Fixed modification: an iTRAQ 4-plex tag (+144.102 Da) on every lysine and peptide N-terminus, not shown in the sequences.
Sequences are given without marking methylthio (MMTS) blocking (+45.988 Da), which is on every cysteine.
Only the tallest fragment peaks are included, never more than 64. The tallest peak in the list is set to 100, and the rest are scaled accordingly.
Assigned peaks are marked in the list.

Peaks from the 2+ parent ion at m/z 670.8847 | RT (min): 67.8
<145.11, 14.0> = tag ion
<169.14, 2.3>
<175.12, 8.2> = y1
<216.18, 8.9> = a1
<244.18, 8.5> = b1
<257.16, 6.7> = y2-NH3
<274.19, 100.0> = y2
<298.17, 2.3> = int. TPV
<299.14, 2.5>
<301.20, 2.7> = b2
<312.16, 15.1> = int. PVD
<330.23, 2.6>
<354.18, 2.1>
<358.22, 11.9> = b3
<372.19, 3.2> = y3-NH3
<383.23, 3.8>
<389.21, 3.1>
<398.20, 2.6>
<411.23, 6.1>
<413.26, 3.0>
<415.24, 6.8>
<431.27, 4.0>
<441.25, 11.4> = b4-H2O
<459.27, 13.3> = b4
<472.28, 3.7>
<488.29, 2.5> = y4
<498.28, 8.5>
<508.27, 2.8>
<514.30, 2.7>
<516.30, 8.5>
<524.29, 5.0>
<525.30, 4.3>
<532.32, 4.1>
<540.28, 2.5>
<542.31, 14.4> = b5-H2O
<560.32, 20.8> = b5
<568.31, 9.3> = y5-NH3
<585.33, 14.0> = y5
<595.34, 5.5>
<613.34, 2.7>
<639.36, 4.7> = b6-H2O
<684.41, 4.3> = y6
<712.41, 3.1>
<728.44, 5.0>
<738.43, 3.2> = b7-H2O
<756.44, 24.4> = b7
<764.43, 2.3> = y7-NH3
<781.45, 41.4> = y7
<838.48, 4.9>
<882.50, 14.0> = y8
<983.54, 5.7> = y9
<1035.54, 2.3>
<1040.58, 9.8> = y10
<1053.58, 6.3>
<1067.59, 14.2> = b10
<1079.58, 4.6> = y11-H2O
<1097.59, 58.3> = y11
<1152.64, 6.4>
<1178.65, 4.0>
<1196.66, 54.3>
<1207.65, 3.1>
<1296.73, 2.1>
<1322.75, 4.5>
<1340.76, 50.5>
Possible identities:
1. VGGTTPVPVDVR [high]
Formula: C56[13C]3H101N16[15N]O18
Monoisotopic mass: 1339.7581 Da
Explained intensity: 66%
Bond coverage: 10 of 11
Measured neutral mass: 1339.755 Da
Order not shown by the fragments: V9-D10

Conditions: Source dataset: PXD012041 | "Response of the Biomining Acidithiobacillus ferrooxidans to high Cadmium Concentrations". The sample was prepared from Acidithiobacillus ferrooxidans ATCC 53993. Peptides were produced with trypsin as the protease. The spectra were recorded on TripleTOF 5600.